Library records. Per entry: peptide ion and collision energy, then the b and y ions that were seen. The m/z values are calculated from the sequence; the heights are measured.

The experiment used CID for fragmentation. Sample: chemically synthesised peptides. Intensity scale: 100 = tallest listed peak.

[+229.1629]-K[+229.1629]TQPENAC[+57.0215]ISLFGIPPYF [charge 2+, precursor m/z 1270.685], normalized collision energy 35
- 426.202: 3 = y3
- 523.255: 65 = y4
- 587.428: 2 = b1
- 688.476: 1 = b2
- 750.916: 8 = b9²⁺
- 794.432: 16 = b10²⁺
- 816.534: 6 = b3
- 840.429: 2 = y7
- 850.974: 14 = b11²⁺
- 924.508: 23 = b12²⁺
- 953.513: 100 = y8
- 1009.561: 89 = b14²⁺
- 1040.545: 1 = y9
- 1042.630: 3 = b5
- 1058.087: 4 = b15²⁺
- 1153.629: 2 = y10
- 1156.673: 3 = b6
- 1188.145: 7 = b17²⁺
- 1227.710: 3 = b7
- 1387.740: 2 = b8
- 1500.824: 5 = b9
- 1587.856: 2 = b10
- 1700.941: 4 = b11
- 1848.009: 4 = b12
- 1905.030: 3 = b13

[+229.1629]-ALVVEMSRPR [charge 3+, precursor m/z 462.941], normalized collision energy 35
- 175.119: 12 = y1
- 214.640: 3 = y3²⁺
- 258.156: 3 = y4²⁺
- 272.172: 18 = y2
- 301.207: 54 = b1
- 323.676: 100 = y5²⁺
- 388.198: 11 = y6²⁺
- 414.291: 38 = b2
- 428.273: 62 = y3
- 437.732: 7 = y7²⁺
- 487.266: 30 = y8²⁺
- 513.360: 87 = b3
- 515.305: 12 = y4
- 543.808: 26 = y9²⁺
- 558.326: 53 = b8²⁺
- 606.852: 25 = b9²⁺
- 612.428: 43 = b4
- 646.345: 31 = y5
- 741.471: 65 = b5
- 775.388: 6 = y6
- 872.511: 2 = b6
- 874.456: 4 = y7
- 959.543: 2 = b7

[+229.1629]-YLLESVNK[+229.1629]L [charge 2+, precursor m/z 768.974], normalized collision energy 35
- 393.234: 27 = b1
- 489.360: 9 = y2
- 506.318: 32 = b2
- 572.861: 1 = y8²⁺
- 603.403: 24 = y3
- 619.402: 41 = b3
- 702.471: 32 = y4
- 703.426: 100 = b8²⁺
- 748.444: 35 = b4
- 789.503: 33 = y5
- 835.476: 12 = b5
- 918.546: 33 = y6
- 934.545: 8 = b6
- 1031.630: 31 = y7
- 1048.588: 8 = b7
- 1144.714: 29 = y8